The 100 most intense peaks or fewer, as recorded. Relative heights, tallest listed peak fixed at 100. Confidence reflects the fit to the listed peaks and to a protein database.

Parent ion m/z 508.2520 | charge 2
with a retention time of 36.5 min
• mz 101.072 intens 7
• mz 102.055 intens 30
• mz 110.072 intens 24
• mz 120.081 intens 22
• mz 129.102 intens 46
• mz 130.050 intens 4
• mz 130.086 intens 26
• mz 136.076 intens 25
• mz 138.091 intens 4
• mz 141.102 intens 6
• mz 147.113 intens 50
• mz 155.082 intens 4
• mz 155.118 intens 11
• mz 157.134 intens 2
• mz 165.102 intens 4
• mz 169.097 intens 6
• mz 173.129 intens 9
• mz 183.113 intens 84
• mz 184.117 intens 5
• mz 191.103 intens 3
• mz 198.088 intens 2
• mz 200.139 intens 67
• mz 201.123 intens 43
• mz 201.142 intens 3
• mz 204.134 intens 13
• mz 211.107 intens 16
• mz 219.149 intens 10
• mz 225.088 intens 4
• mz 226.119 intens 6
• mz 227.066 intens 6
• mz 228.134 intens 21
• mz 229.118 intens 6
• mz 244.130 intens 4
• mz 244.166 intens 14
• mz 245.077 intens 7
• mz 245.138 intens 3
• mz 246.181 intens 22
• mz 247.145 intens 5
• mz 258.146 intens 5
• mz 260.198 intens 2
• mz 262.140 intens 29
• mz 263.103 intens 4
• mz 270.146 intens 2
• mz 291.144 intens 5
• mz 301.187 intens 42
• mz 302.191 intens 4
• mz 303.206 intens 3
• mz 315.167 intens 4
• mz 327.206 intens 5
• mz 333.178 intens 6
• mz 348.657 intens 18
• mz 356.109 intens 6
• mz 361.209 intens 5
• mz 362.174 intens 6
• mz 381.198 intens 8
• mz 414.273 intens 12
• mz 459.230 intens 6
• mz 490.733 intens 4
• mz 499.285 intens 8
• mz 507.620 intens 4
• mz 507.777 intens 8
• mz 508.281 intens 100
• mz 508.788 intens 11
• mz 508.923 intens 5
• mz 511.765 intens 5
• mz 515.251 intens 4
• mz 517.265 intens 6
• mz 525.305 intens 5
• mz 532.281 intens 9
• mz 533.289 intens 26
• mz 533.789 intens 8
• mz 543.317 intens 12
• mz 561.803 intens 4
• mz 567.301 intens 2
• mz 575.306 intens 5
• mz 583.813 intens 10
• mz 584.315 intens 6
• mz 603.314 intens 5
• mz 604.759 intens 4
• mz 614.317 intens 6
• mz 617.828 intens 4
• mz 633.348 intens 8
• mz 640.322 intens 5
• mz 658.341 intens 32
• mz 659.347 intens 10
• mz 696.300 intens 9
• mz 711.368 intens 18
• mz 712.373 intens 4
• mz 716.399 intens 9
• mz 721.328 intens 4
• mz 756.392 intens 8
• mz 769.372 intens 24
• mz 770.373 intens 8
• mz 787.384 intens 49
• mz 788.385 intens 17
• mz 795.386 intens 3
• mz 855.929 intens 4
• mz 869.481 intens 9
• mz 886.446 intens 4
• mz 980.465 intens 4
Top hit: EVEDELGPK
Confidence: 0.99
Close rivals: none found
Mods: none
Formula: C43H70N10O18
Mass error: +2.5 ppm
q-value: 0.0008
Protein's organism: Mus musculus
Neutral mass: 1014.489 Da
Order taken from the database: none
Ions assigned:
ion	m/z
y1	147.113
y7	787.384
y1-H2O	129.102
a2	201.123
y3	301.187
y6	658.341
a1	102.055
y1-NH3	130.086
y7-H2O	769.372
y7 13C	788.385
b2-H2O	211.107
y2	244.166
y5	543.317
y4	414.273
y6 13C	659.347
y7-H2O 13C	770.373
b2	229.118
y5-H2O	525.305
y3 13C	302.191
y8	886.446

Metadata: The specimen is from Mus musculus. The sample: strain: C57BL/10J; extract: SDS lysate, MED FASP LysC and trypsin digest. Peptides were produced with trypsin as the protease. Spectra were acquired by HCD fragmentation; the instrument was Q Exactive HF.